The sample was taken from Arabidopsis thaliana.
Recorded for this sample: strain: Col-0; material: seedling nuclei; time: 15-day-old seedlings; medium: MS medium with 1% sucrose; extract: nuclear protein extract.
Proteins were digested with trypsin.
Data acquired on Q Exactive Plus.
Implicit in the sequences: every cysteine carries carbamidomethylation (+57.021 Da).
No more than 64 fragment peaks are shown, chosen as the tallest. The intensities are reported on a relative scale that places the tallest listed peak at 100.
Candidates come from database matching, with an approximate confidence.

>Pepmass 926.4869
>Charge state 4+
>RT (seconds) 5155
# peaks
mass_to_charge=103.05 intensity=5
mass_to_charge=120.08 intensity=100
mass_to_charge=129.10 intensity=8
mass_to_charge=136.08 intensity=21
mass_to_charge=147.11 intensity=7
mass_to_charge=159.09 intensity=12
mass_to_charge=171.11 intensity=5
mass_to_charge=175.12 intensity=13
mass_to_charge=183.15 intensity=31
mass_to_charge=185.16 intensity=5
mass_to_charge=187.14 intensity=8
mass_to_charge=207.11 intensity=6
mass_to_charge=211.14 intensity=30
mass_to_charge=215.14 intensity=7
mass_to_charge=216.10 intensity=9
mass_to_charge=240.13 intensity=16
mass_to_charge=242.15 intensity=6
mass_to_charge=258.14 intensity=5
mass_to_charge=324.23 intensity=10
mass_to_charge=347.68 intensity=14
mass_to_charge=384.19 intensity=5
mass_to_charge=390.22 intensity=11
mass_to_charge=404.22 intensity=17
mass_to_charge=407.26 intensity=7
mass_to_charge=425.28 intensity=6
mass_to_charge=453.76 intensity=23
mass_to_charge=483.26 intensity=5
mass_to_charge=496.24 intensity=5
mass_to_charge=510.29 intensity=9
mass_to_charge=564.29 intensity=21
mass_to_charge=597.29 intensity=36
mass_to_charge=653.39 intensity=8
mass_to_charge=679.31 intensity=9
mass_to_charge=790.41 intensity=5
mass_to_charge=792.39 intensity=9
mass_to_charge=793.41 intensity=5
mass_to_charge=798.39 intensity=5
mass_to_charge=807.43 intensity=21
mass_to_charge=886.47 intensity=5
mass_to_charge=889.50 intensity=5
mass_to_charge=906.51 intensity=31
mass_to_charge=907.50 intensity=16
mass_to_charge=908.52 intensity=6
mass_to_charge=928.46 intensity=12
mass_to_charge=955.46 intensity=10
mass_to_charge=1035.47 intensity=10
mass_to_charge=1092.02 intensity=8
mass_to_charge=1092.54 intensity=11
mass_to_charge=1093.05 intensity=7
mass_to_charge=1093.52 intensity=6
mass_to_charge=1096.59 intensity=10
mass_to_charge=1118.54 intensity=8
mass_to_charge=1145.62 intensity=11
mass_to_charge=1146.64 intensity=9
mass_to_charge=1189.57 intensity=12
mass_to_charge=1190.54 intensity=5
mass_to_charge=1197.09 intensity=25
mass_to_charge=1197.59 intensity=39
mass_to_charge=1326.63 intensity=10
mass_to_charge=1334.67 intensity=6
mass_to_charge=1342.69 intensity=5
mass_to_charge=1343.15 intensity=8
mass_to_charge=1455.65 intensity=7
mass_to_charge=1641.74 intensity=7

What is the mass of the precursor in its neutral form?
Neutral mass = 4 × (m/z − 1.00728) = 3701.918 Da.

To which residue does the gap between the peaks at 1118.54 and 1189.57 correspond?
Gap: 71.03 | Match: alanine (A) | Residue mass: 71.04

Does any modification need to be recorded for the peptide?
No modification to report.

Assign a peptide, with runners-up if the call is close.
TPNAVNPLVLGSFPLLTIDVWEHAYYLDFQNR
Reliability: fairly confident

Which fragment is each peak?
  120.08 Imm-F
  136.08 Imm-Y
  159.09 Imm-W
  171.11 a2
  175.12 y1
  183.15 int PL-28
  187.14 int LT-28
  211.14 int PL
  215.14 int LT
  240.13 int LGS-18
  258.14 int LGS
  324.23 int PLL
  384.19 b4
  425.28 int PLLT
  483.26 b5
  564.29 y4
  597.29 b6
  653.39 int PLLTID
  679.31 y5
  790.41 b8-17
  792.39 y6
  798.39 y19^3+
  807.43 b8
  906.51 b9
  955.46 y7
  1035.47 y16^2+
  1092.02 y17^2+
  1118.54 y8
  1145.62 b12-18
  1189.57 y9
  1197.09 y19^2+
  1197.59 y19^2+ M+1
  1326.63 y10
  1342.69 y22^2+
  1455.65 y11
  1641.74 y12

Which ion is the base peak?
Ion: Imm-F. m/z: 120.08. Corresponds to the immonium ion of phenylalanine.